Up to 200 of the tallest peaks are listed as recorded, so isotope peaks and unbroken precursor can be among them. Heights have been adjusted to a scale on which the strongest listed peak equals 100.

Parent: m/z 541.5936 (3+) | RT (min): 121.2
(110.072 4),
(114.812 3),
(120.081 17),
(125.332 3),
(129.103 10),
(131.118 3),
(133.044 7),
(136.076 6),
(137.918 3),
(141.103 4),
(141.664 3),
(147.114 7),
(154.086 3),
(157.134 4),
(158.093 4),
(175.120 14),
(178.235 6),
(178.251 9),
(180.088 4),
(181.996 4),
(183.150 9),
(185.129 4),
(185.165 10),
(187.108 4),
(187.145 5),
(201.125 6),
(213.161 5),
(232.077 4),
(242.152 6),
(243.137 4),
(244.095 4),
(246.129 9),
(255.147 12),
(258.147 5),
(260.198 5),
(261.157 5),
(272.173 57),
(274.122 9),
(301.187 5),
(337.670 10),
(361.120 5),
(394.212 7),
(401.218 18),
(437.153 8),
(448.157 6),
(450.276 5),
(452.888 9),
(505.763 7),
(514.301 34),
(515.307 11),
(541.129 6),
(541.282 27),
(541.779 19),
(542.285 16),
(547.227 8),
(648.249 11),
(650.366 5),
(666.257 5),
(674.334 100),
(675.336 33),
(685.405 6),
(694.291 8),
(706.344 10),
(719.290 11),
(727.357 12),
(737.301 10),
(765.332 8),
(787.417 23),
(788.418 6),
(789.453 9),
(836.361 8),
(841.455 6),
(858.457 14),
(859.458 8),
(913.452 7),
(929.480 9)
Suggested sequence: VSAC[Carbamidomethyl]EFAAIC[Carbamidomethyl]LEPR (confidence 99%)
PTMs: carbamidomethylation on C4 and carbamidomethylation on C10
Molecular formula: C69H111N19O22S2
Calculated mass: 1621.7592 Da
Precursor mass error: -0.2 ppm
Matched intensity: 59%
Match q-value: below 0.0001
From protein: Chitin-binding type-2 domain-containing protein (C39D10.7, Q18529)
Order not fixed by the main ion series: V1-S2, C4-E5
Fragment matches:
m/z 120.08: imm(F)
m/z 133.04: imm(C(cam))
m/z 157.13: AI-CO internal
m/z 158.09: y1-NH3
m/z 175.12: y1
m/z 185.13: AI internal
m/z 187.11: b2
m/z 232.08: AC[Carbamidomethyl] internal
m/z 243.14: LE internal
m/z 246.13: IC[Carbamidomethyl]-CO internal
m/z 255.15: y2-NH3
m/z 258.15: b3
m/z 272.17: y2
m/z 274.12: IC[Carbamidomethyl] internal
m/z 337.67: y5++
m/z 361.12: AC[Carbamidomethyl]E internal
m/z 394.21: y6++
m/z 401.22: y3
m/z 437.15: C[Carbamidomethyl]EF internal
m/z 514.30: y4
m/z 515.31: y4 isotope
m/z 547.23: b5
m/z 674.33: y5
m/z 675.34: y5 isotope
m/z 694.29: b6
m/z 765.33: b7
m/z 787.42: y6
m/z 788.42: y6 isotope
m/z 836.36: b8
m/z 858.46: y7
m/z 859.46: y7 isotope

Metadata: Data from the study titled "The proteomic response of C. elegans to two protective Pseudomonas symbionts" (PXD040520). Material from Caenorhabditis elegans was analysed. Conditions of this sample: material: whole body; genotype: wild type; treatment: Pseudomonas lurida MYb11; time: 12 h post L4 (young adult); medium: peptone-free medium plates. The digesting enzyme was trypsin. Instrument and fragmentation method: Orbitrap Fusion Lumos, HCD.